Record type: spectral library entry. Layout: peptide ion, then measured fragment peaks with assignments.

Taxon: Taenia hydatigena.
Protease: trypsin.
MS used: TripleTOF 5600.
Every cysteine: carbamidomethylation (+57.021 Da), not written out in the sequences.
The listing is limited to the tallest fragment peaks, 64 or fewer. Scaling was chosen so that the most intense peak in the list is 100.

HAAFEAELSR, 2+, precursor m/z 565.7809
(110.073 15.91) = imm(H), (120.083 4.68) = imm(F), (127.089 4.17), (136.081 7.32),
(175.117 5.32) = y1, (175.130 4.66), (181.109 5.51) = a2, (201.085 4.17),
(209.103 15.28) = b2, (215.136 10.74), (243.138 9.36), (262.127 4.66) = b3-H2O,
(262.138 6.65), (280.141 4.00) = b3, (305.161 4.21), (327.135 5.58),
(341.206 4.02), (361.064 3.99), (375.234 8.16) = y3, (378.201 4.18),
(419.189 4.54) = AAFE internal, (427.190 4.00), (433.206 4.66), (458.243 5.51),
(481.269 4.02), (504.238 4.66), (504.269 6.00) = y4, (533.283 10.64),
(541.248 4.00), (549.285 4.66), (557.259 4.17) = precursor-NH3 2+, (575.296 5.32),
(575.324 6.65) = y5, (589.280 4.66), (604.333 10.66), (616.276 4.00),
(619.282 4.17), (644.318 4.17), (669.300 5.50), (704.359 5.99) = y6,
(715.364 4.00), (717.412 9.98), (738.342 9.31), (763.367 4.70),
(776.345 4.17), (800.371 5.03), (815.403 5.99), (851.405 9.31) = b8-H2O,
(851.441 14.33) = y7, (885.466 4.18), (889.498 12.63), (898.439 6.19),
(922.445 24.58), (922.471 22.58) = y8, (922.500 6.62), (923.489 4.19),
(960.341 4.66), (960.416 6.34), (993.491 13.24) = y9, (993.525 17.96),
(1087.548 7.03), (1112.547 15.30), (1130.558 100.00) = precursor, (1693.859 12.18)
Certainty: 0.99

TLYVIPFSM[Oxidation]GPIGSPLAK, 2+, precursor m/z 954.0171
(136.076 9.45) = imm(Y), (187.144 25.05) = a2, (211.145 5.59) = IP internal, (215.139 40.06) = b2,
(217.137 8.41), (218.148 7.82) = y2, (235.142 16.86), (245.129 8.94) = PF internal,
(263.138 16.30) = YV internal, (277.154 8.95) = LY internal, (296.193 5.89), (310.217 6.71),
(332.159 5.60) = PFS internal, (333.181 12.83), (346.172 5.18), (360.208 7.26),
(376.222 9.00) = LYV internal, (378.201 100.00) = b3, (404.221 5.60), (427.287 5.59),
(428.287 15.00) = y4, (449.271 14.53), (459.254 6.71) = b4-H2O, (473.264 5.04),
(477.270 49.51) = b4, (479.265 5.18), (491.274 6.30), (536.210 5.18),
(554.315 5.59), (562.349 6.30), (572.318 8.53), (572.345 18.37) = y6,
(574.328 5.59), (590.356 11.18) = b5, (659.346 16.88) = y13 2+, (718.357 8.97),
(782.463 6.87), (782.488 5.59) = y8, (808.408 6.15), (826.409 8.68),
(839.500 20.07) = y9, (872.398 6.71), (890.402 6.32), (922.531 6.17),
(940.470 5.35), (986.538 5.18) = y10, (1019.542 6.31), (1037.541 5.74),
(1073.570 10.38) = y11, (1073.636 5.90), (1220.646 6.88) = y12, (1230.641 7.57),
(1235.690 7.98), (1253.668 42.24), (1253.698 14.48) = y13-CH4SO, (1254.731 6.12),
(1317.656 80.18), (1317.691 80.37) = y13, (1317.729 11.41), (1317.776 5.59),
(1318.615 10.12), (1366.747 9.50), (1430.727 15.09), (1430.779 10.67) = y14
Certainty: 0.99

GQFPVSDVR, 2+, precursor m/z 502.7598
(120.081 3.49) = imm(F), (129.068 3.49), (129.104 3.10), (169.062 6.97) = b2-NH3,
(175.121 6.59) = y1, (186.089 25.22) = b2, (201.126 6.97), (215.137 3.99),
(217.134 3.21), (229.121 3.87), (270.160 3.49), (274.185 25.17) = y2,
(274.203 7.37), (286.153 4.64), (288.123 3.10), (288.208 5.53),
(333.155 14.25) = b3, (336.689 11.56) = y6 2+, (370.184 3.59), (374.216 5.03),
(389.220 3.60) = y3, (399.184 4.63), (410.222 16.19) = y7 2+, (417.256 3.50),
(445.243 2.83), (461.240 3.20), (476.248 10.43) = y4, (488.283 7.46),
(493.273 3.49), (493.763 5.03) = precursor-H2O 2+, (494.251 6.62) = precursor-NH3 2+, (498.244 3.10),
(514.239 3.31), (546.256 3.87), (557.301 15.08) = y5-H2O, (563.334 3.59),
(575.315 8.48) = y5, (611.326 6.90), (617.311 3.11), (617.325 10.52),
(655.335 3.71) = y6-NH3, (659.238 3.31), (672.368 100.00) = y6, (672.385 24.04),
(675.344 3.31), (692.358 3.10), (698.327 3.10), (716.345 3.10),
(716.373 3.10), (720.341 2.92), (730.413 3.87), (758.352 3.59),
(760.427 2.93), (775.447 5.14), (777.389 3.10), (801.423 3.21) = y7-H2O,
(819.415 17.70), (819.439 33.74) = y7, (905.418 4.18), (1003.369 3.60),
(1003.558 18.53), (1069.469 3.10), (1459.842 4.47), (1488.676 4.65)
Certainty: 0.99